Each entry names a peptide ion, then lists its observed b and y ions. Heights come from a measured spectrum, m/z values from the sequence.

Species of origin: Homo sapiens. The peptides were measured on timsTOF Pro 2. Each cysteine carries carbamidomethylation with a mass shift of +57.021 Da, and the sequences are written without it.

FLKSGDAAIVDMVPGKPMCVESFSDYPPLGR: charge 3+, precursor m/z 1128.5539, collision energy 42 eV
476.287(33) b4
533.308(92) b5
648.335(20) b6
1018.982(35) y18^2
1117.589(53) b11
1123.555(100) b21^2
1267.595(17) y11
1341.634(67) b25^2
1347.698(15) b13
1368.663(36) y25^2
1423.166(35) b26^2

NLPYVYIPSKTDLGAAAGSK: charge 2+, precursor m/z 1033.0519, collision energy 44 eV
234.145(88) y2
362.203(92) y4
504.278(75) y6
561.299(81) y7
587.319(36) b5
674.383(93) y8
750.382(17) b6
863.466(56) b7
1047.551(20) b9
1202.638(100) y13
1478.785(19) y15

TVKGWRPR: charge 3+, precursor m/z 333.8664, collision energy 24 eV
272.172(73) y2
336.190(81) y5^2
386.240(86) b4
400.238(36) y6^2
413.240(100) b7^2
449.772(36) y7^2
671.374(73) y5

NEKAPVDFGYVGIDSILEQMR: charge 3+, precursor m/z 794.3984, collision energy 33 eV
306.159(9) y2
372.188(38) b3
434.218(21) y3
438.734(26) y7^2
443.225(10) b4
479.735(63) b9^2
540.278(10) b5
552.790(21) y9^2
561.267(59) b10^2
563.261(52) y4
610.801(37) b11^2
630.834(43) y11^2
639.312(37) b12^2
676.345(100) y5
695.854(26) b13^2
753.367(38) b14^2
754.373(60) b7
789.429(22) y6
796.883(10) b15^2
876.461(48) y7
901.441(42) b8
958.463(49) b9
991.488(60) y8
1038.518(59) b19^2
1104.572(48) y9
1121.526(50) b10
1161.593(48) y10
1220.595(25) b11
1260.662(9) y11
1277.616(38) b12
1505.727(52) b14

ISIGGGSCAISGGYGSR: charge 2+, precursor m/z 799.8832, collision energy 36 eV
201.123(51) b2
319.172(22) y3
371.229(9) b4
428.250(85) b5
482.236(25) y4
485.272(41) b6
539.257(43) y5
572.304(35) b7
596.279(75) y6
683.311(100) y7
796.395(24) y8
803.372(7) b9
867.432(17) y9
916.456(22) b10
1027.463(30) y10
1114.495(10) y11
1171.516(33) y12
1228.537(18) y13
1280.594(22) b14
1285.559(51) y14
1398.643(20) y15
1424.647(16) b16
1485.675(7) y16

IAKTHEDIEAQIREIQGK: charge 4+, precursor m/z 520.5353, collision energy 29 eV
340.690(100) b6^2
486.285(80) y8^2
521.804(70) y9^2
551.330(14) b5
586.325(14) y10^2
642.867(30) y11^2
700.381(73) y12^2
753.407(18) b13^2
764.902(38) y13^2
843.505(35) y7
883.955(61) y15^2
1042.600(15) y9
1171.643(49) y10
1399.754(14) y12

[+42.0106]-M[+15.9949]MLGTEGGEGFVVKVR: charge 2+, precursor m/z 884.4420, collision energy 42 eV
274.187(54) y2
321.094(54) b2
402.282(72) y3
434.178(33) b3
491.199(51) b4
501.351(96) y4
592.247(75) b5
600.419(42) y5
721.290(34) b6
747.488(39) y6
778.311(15) b7
804.509(100) y7
835.332(42) b8
990.573(42) y9
1047.595(55) y10
1168.465(70) b11
1176.637(16) y11
1277.685(36) y12
1334.706(34) y13
1447.790(36) y14
1578.831(67) y15

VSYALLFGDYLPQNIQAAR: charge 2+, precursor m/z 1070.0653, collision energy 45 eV
246.156(19) y2
317.193(98) y3
350.171(74) b3
421.208(23) b4
445.252(23) y4
534.292(46) b5
558.336(46) y5
647.376(50) b6
672.379(42) y6
794.445(9) b7
800.437(47) y7
897.490(100) y8
966.493(53) b9
1010.574(41) y9
1129.556(47) b10
1173.637(36) y10
1242.641(60) b11
1288.664(19) y11
1345.686(19) y12
1492.754(45) y13
1605.838(39) y14

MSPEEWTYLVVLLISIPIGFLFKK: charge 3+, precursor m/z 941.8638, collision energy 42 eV
475.297(59) y8^2
949.587(76) y8
1062.671(17) y9
1149.703(100) y10
1262.787(60) y11
1303.256(43) y22^2

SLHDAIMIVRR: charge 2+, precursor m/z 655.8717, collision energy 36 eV
338.182(65) b3
453.209(100) b4
524.246(27) b5
637.330(41) b6
674.413(27) y5
768.371(70) b7
787.497(26) y6
858.534(40) y7
881.455(43) b8
973.561(76) y8
980.523(24) b9
1136.625(37) b10

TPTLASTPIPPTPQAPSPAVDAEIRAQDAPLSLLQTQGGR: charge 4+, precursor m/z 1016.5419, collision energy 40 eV
413.239(64) b4
417.220(13) y4
484.277(62) b5
571.309(39) b6
585.336(64) y11^2
672.356(20) b7
855.966(40) y16^2
872.495(70) y8
882.493(100) b9
979.546(16) b10
1012.548(47) y19^2
1070.061(32) y20^2
1155.114(48) y22^2
1177.646(13) b12
1203.640(38) y23^2
1240.701(11) y12
1247.156(53) y24^2
1255.168(25) b25^2
1295.683(54) y25^2
1331.201(33) y26^2
1443.757(29) y28^2
1473.795(31) b15
1542.807(28) y30^2
1591.334(15) y31^2

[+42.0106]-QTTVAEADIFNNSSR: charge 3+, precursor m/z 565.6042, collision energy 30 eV
262.151(80) y2
373.172(61) b3
661.820(17) y12^2
672.320(51) b6
712.344(100) y13^2
1322.634(30) y12